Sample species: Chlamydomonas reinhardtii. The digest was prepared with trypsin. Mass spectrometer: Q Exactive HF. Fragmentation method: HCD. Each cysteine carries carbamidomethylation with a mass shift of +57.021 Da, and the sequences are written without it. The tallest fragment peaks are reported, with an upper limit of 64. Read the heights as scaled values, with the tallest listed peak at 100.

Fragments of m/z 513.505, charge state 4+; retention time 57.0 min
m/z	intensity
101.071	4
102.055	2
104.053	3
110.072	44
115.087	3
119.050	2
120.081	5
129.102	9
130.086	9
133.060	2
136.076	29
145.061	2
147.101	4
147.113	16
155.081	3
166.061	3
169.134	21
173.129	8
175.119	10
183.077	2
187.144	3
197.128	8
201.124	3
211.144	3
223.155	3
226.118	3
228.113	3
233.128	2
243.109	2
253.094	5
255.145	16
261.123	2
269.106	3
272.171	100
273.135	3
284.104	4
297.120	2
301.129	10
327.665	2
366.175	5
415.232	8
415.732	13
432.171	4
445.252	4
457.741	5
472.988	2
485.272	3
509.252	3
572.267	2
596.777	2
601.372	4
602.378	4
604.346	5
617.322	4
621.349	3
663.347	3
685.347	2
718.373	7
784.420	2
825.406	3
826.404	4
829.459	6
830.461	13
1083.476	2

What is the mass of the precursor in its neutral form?
(m/z − 1.00728) × 4 = 2049.991 Da.

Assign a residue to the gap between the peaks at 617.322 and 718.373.
That is a gap of 101.051, so it matches threonine (T) (residue mass 101.048).

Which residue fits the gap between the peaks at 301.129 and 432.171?
The residue mass of methionine (M) is 131.040, which matches the gap of 131.042.

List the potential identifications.
YHMLHCQLHITDQNIK
Estimated probability: 99%
Not ruled out: none in contention

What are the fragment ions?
{"Imm-H": 110.072, "Imm-Y": 136.076, "y1": 147.113, "b2": 301.129, "y1-NH3": 130.086, "y1-H2O": 129.102, "y6": 718.373, "b3": 432.171, "Imm-Q": 101.071, "y5": 617.322, "b4^2": 273.135, "p-NH3^4": 509.252, "y4-NH3": 485.272, "b5^3": 228.113, "Imm-M": 104.053, "y11^2": 685.347, "b8": 1083.476}

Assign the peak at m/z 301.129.
Ion: b2. m/z: 301.129. Corresponds to the first 2 residues (YH), charge 1+.